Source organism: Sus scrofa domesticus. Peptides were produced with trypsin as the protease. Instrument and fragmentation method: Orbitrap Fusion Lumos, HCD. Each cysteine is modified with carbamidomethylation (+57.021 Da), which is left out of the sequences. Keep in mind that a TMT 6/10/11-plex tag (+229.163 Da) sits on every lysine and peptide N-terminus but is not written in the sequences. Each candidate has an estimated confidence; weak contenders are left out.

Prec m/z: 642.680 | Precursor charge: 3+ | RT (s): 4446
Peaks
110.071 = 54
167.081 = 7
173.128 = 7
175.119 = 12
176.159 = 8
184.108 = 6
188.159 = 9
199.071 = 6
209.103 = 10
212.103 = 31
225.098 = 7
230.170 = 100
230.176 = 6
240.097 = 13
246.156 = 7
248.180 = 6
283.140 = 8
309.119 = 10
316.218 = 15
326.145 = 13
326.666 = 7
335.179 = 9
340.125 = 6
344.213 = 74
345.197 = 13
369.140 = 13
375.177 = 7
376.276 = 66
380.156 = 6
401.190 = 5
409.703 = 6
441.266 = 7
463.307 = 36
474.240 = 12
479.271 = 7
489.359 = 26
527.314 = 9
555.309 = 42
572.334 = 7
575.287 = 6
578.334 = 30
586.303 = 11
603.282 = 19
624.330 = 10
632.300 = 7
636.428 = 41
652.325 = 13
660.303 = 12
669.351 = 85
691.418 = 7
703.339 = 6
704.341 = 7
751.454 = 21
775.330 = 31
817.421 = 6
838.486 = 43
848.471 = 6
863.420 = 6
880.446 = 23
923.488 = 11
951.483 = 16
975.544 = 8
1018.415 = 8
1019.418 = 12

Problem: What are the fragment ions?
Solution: 376.276 (y1+), 489.359 (y2+), 636.428 (y3+), 751.454 (y4+), 838.486 (y5+), 975.544 (y6+), 344.213 (b1+), 441.266 (b2+), 555.309 (b3+), 669.351 (b4+), 880.446 (b6+), 951.483 (b7+), 479.271 (y6-H2O++), 652.325 (b4-NH3+), 863.420 (b6-NH3+), 316.218 (a1+), 527.314 (a3+), 923.488 (a7+), 184.108 (int. PN-CO), 209.103 (int. AH), 212.103 (int. PN), 225.098 (int. HS), 283.140 (int. PNA), 326.145 (int. PNN), 340.125 (int. HSD), 110.071 (immonium H), 230.170 (tag ion)

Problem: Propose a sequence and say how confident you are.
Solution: NPNNPNAHSDFLK (firm)

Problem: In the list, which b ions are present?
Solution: b1, b2, b3, b4, b6 and b7.

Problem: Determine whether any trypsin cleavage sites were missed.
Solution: The peptide contains none.